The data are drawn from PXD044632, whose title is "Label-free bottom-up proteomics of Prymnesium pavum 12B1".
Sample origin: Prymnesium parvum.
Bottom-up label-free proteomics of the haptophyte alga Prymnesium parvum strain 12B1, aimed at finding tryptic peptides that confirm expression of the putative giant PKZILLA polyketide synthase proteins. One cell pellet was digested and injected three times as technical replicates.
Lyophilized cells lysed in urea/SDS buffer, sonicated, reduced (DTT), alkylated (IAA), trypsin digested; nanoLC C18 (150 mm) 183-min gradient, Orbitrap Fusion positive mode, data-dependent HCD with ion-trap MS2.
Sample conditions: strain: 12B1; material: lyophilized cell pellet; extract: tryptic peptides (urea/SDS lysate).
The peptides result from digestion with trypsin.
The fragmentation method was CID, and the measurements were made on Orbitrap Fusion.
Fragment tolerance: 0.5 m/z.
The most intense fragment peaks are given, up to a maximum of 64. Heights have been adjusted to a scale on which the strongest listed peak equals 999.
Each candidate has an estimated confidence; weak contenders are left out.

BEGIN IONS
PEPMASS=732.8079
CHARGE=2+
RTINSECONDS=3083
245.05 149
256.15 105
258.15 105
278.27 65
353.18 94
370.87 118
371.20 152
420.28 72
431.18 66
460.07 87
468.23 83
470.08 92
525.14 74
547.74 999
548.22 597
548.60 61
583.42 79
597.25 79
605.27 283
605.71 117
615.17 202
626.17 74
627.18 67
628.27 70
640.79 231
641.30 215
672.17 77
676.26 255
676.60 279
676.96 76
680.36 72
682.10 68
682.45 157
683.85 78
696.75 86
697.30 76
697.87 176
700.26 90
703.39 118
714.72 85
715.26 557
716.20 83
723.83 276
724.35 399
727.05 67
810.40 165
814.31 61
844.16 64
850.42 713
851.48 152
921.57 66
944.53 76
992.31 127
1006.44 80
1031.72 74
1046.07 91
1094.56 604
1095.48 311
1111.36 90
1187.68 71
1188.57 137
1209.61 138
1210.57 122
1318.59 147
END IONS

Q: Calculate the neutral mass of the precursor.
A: Evaluating 2 × (m/z − 1.00728) gives 1463.601 Da.

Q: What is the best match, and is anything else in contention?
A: [+42.0106]-AAADPM[+15.9949]PADM[+15.9949]AAMK
Conf.: 99%
Runners-up: -

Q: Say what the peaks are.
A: y10 2+ at 547.74; y8 at 850.42; y10 at 1094.56; y10 13C at 1095.48; y11 2+ at 605.27; y13 2+ at 676.60; prec-H2O 2+ at 723.83; y12 2+ at 640.79; b6 at 615.17; y6 at 682.45; b4 at 371.20; y8 13C at 851.48; b13 at 1318.59; y11 at 1209.61; y11 13C at 1210.57; b3 at 256.15; b4-H2O at 353.18; b5 at 468.23; b6-H2O at 597.25; y4 at 420.28; b12 at 1187.68; y2 at 278.27

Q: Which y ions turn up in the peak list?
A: y2, y4, y6, y8, y10, y11, y12 and y13.

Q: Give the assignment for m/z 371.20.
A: The ion b4 accounts for m/z 371.20: the first 4 residues (AAAD), charge 1+.

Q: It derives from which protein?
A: Small ribosomal subunit protein uS10 domain-containing protein (AB1Y20_010731, A0AB34ITM2), residues 2 to 15.

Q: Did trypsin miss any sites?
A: No missed cleavages.